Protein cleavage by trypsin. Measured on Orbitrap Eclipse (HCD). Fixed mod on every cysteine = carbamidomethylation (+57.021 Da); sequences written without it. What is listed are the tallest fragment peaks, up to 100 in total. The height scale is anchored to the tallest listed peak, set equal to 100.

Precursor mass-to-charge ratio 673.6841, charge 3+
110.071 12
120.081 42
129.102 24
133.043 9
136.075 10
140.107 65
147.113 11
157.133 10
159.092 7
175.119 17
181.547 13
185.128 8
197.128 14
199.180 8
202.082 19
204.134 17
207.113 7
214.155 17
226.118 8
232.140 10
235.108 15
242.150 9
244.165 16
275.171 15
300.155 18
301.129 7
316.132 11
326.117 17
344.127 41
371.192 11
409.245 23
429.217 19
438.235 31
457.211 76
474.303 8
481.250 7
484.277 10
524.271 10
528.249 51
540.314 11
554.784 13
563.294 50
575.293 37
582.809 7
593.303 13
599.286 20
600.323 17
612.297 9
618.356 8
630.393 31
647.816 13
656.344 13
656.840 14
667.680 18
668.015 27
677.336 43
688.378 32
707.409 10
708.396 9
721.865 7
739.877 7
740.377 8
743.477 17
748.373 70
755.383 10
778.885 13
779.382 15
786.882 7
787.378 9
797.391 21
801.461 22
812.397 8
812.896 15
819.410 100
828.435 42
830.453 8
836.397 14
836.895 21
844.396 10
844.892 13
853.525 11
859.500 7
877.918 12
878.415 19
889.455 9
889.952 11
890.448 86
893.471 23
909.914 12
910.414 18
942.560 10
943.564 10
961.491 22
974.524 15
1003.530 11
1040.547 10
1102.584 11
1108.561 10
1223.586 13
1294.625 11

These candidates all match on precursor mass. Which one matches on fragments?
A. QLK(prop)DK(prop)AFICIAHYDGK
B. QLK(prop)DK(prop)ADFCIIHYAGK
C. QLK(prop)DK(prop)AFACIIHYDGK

Candidate B.

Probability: 0.90
Fragment ions:
- immonium H, 110.071
- immonium F, 120.081
- y1-H2O, 129.102
- immonium C(cam), 133.043
- immonium Y, 136.075
- y1, 147.113
- y2, 204.134
- a2, 214.155
- b2, 242.150
- y3, 275.171
- internal DK(prop)A, 371.192
- b3-NH3, 409.245
- y4, 438.235
- y8^2, 481.250
- internal K(prop)DK(prop), 484.277
- b4-NH3, 524.271
- y9^2, 554.784
- y5, 575.293
- y14^3, 593.303
- y10^2, 612.297
- y11^2, 647.816
- prec-H2O^3, 667.680
- prec-NH3^3, 668.015
- y6, 688.378
- b5-H2O, 707.409
- b5-NH3, 708.396
- y12^2, 739.877
- y12^2+i, 740.377
- y13^2, 797.391
- y7, 801.461
- y14^2, 889.455
- y14^2+i, 889.952
- b7-H2O, 893.471
- y8, 961.491
- b8-H2O, 1040.547
- y9, 1108.561
- y10, 1223.586
- y11, 1294.625